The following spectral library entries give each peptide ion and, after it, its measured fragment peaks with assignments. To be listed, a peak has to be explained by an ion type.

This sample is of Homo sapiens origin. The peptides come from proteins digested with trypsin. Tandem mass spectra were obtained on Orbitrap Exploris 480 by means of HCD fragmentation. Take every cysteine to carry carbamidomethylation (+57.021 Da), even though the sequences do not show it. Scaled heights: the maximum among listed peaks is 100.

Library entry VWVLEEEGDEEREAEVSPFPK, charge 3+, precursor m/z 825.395
BEGIN PEAKS
mz 120.081 intens 7 immonium F;
mz 129.102 intens 3 y1-H2O;
mz 147.113 intens 3 y1;
mz 159.092 intens 7 immonium W;
mz 185.165 intens 3 int. VL-CO;
mz 213.159 intens 5 int. VL;
mz 226.155 intens 5 y2-H2O;
mz 243.134 intens 2 int. LE;
mz 244.165 intens 26 y2;
mz 258.160 intens 35 a2;
mz 286.155 intens 91 b2;
mz 342.202 intens 2 int. VLE;
mz 385.223 intens 20 b3;
mz 399.239 intens 2 int. WVL;
mz 470.312 intens 2 a4;
mz 488.286 intens 8 y4;
mz 498.307 intens 2 b4;
mz 575.318 intens 8 y5;
mz 674.386 intens 3 y6;
mz 709.351 intens 2 y12++;
mz 709.854 intens 2 y12++ isotope;
mz 795.374 intens 7 y14++;
mz 795.876 intens 10 y14++ isotope;
mz 859.897 intens 8 y15++;
mz 860.396 intens 10 y15++ isotope;
mz 924.416 intens 15 y16++;
mz 924.918 intens 27 y16++ isotope;
mz 979.935 intens 4 y17-H2O++;
mz 980.437 intens 7 y17-H2O++ isotope;
mz 988.939 intens 25 y17++;
mz 989.440 intens 50 y17++ isotope;
mz 1045.481 intens 46 y18++;
mz 1045.982 intens 93 y18++ isotope;
mz 1086.510 intens 5 y19-NH3++;
mz 1095.014 intens 51 y19++;
mz 1095.516 intens 100 y19++ isotope;
mz 1701.748 intens 4 y15-NH3
END PEAKS
Chance of being right: 99%

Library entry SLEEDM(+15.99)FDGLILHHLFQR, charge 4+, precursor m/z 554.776
BEGIN PEAKS
mz 110.071 intens 7 immonium H;
mz 120.081 intens 26 immonium F;
mz 173.128 intens 100 a2;
mz 175.119 intens 4 y1;
mz 201.123 intens 25 b2;
mz 215.139 intens 2 int. LE-CO;
mz 231.097 intens 5 int. EE-CO;
mz 241.082 intens 5 int. EE-H2O;
mz 243.134 intens 2 int. LE;
mz 251.150 intens 4 int. LH;
mz 259.092 intens 3 int. EE;
mz 263.070 intens 5 int. DM(+15.99);
mz 263.103 intens 5 int. FD;
mz 284.197 intens 4 int. GLI;
mz 286.140 intens 4 int. DGL;
mz 303.177 intens 2 y2;
mz 320.124 intens 1 int. FDG;
mz 330.166 intens 4 b3;
mz 350.698 intens 6 y5++;
mz 355.210 intens 2 y8+++;
mz 356.109 intens 7 int. EED-H2O;
mz 364.234 intens 1 int. ILH;
mz 374.101 intens 5 int. EDM(+15.99)-H2O;
mz 374.119 intens 3 int. EED;
mz 388.209 intens 1 int. LHH;
mz 392.112 intens 1 int. EDM(+15.99);
mz 399.224 intens 2 int. DGLI;
mz 410.138 intens 1 int. DM(+15.99)F;
mz 419.227 intens 15 y6++;
mz 450.245 intens 6 y3;
mz 459.208 intens 1 b4;
mz 475.769 intens 15 y7++;
mz 521.155 intens 2 int. EEDM(+15.99);
mz 525.164 intens 2 int. DM(+15.99)FD;
mz 532.311 intens 15 y8++;
mz 548.289 intens 1 y13+++;
mz 548.623 intens 2 y13+++ isotope;
mz 563.330 intens 8 y4;
mz 574.236 intens 6 b5;
mz 586.631 intens 3 y14+++;
mz 588.854 intens 7 y9++;
mz 617.364 intens 43 y10++;
mz 665.872 intens 6 y11-H2O++;
mz 674.877 intens 36 y11++;
mz 700.388 intens 22 y5;
mz 703.260 intens 3 b6-H2O;
mz 721.271 intens 5 b6;
mz 739.406 intens 4 y12-H2O++;
mz 748.411 intens 28 y12++;
mz 789.930 intens 2 y13-CH4SO++;
mz 790.432 intens 2 y13-CH4SO++ isotope;
mz 821.929 intens 1 y13++;
mz 837.447 intens 13 y6;
mz 847.444 intens 4 y14-CH4SO++;
mz 870.437 intens 1 y14-H2O++;
mz 879.442 intens 6 y14++;
mz 950.531 intens 8 y7;
mz 1063.619 intens 2 y8
END PEAKS
Chance of being right: 99%